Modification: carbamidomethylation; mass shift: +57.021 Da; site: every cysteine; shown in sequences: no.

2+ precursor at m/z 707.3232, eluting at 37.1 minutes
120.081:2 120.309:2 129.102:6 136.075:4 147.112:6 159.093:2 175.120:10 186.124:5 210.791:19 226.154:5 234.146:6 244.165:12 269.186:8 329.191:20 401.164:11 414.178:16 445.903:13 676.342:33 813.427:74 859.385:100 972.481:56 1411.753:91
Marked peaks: 175.120 -> y(1), 329.191 -> y(3), 859.385 -> y(9), 972.481 -> y(10), 159.093 -> Imm-W
Peptide candidates:
1. (pyro)-QSGWLGSEGEAPGR: 90%
PTMs: cyclisation to pyroglutamate on the N-terminus | Elemental formula: C60H88N18O22 | Share of listed intensity explained: 38% | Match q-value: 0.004 | Source protein: CRM domain-containing protein (CHLRE_14g630301v5, A0A2K3CYN2) | Neutral mass: 1412.632 Da | Residues whose order the peaks leave open: Q1-W4, G6-A11, P12-G13

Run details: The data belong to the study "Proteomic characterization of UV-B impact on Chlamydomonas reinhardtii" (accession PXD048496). The sample was taken from Chlamydomonas reinhardtii. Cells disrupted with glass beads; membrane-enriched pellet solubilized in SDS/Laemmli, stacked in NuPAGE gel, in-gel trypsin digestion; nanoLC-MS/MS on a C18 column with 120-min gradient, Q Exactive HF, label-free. Sample conditions: material: cells, membrane-enriched pellet; treatment: control (UV-B blocked); time: 16 h; medium: High Salt Medium. Cleaved with trypsin. Source instrument: Q Exactive HF.